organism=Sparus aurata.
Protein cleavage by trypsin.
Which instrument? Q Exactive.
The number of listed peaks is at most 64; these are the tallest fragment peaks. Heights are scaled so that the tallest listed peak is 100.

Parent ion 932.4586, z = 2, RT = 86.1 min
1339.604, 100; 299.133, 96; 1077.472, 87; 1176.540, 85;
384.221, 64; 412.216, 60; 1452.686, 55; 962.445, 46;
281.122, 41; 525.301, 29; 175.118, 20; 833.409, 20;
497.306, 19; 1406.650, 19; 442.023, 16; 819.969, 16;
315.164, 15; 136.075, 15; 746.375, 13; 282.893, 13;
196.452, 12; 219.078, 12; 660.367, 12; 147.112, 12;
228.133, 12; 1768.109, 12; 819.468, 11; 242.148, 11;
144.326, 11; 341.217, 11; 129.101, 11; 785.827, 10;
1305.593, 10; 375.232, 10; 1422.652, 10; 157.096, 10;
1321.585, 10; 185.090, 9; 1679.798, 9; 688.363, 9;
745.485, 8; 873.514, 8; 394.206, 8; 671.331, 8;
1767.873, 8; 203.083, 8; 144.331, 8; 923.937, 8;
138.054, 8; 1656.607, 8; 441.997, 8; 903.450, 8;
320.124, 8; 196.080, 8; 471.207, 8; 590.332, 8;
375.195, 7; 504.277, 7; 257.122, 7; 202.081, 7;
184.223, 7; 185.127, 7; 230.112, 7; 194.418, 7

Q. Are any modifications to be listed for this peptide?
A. No reportable modification.

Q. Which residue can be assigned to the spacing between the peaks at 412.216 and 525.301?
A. The spacing of 113.085 matches leucine or isoleucine (L/I), whose residue mass is 113.084.

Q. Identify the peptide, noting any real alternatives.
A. PSNILYVDESGNAESIR
Probability: 0.99

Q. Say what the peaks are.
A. {"immonium Y": 136.075, "a2+": 157.096, "y1+": 175.118, "b2+": 185.090, "int(SN)": 202.081, "int(NI)": 228.133, "b3-H2O+": 281.122, "b3+": 299.133, "int(SNI)": 315.164, "int(NIL)": 341.217, "y3+": 375.232, "a4+": 384.221, "b4-H2O+": 394.206, "b4+": 412.216, "a5+": 497.306, "y4+": 504.277, "b5+": 525.301, "a6+": 660.367, "b6-NH3+": 671.331, "b6+": 688.363, "y7+": 746.375, "y8+": 833.409, "prec-NH3++": 923.937, "y9+": 962.445, "y10+": 1077.472, "y11+": 1176.540, "y12-H2O+": 1321.585, "y12+": 1339.604, "y13+": 1452.686, "y15+": 1679.798}